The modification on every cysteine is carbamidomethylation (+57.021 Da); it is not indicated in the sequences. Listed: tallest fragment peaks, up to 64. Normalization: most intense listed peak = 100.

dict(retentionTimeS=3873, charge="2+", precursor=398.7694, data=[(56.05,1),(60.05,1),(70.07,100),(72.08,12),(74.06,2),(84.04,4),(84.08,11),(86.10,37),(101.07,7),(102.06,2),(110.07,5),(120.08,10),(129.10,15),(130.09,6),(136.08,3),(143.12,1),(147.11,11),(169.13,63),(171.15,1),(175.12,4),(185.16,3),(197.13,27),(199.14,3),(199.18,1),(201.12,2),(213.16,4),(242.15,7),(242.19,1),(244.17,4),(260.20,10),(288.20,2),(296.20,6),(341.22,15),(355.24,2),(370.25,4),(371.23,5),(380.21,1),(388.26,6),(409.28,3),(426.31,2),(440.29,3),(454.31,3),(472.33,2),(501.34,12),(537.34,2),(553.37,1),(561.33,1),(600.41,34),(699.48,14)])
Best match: PVVLQLK
Reliability: near certain, 99%
PTMs: none; Precursor error: +3.0 ppm; Matched intensity: 90%; Protein match: Nucleolar complex protein 2 homolog (NOC2L, Q9Y3T9); Position in protein: 549-555; Residues whose order the peaks leave open: none
Peak annotations:
ion	m/z
y1	147.11
y2	260.20
y3	388.26
y4	501.34
y5	600.41
y6	699.48
b2	197.13
b3	296.20
b4	409.28
b5	537.34
y1-H2O	129.10
y1-NH3	130.09
y2-H2O	242.19
y3-H2O	370.25
y3-NH3	371.23
a2	169.13
int. VV-CO	171.15
int. VL-CO	185.16
int. VV	199.14
int. VL	213.16
int. LQ	242.15
int. VLQ	341.22
int. LQL	355.24
int. VVLQ	440.29
int. VLQL	454.31
immonium P	70.07
immonium V	72.08
immonium Q-NH3	84.04
immonium K-NH3	84.08
immonium L/I	86.10
immonium Q	101.07

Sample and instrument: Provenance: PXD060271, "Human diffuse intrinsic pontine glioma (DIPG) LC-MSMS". Source species: Homo sapiens. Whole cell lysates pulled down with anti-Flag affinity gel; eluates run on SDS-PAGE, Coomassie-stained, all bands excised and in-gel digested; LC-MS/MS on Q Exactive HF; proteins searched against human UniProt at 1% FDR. Proteins were digested with trypsin. For these measurements the instrument was Q Exactive HF and fragmentation was done by HCD.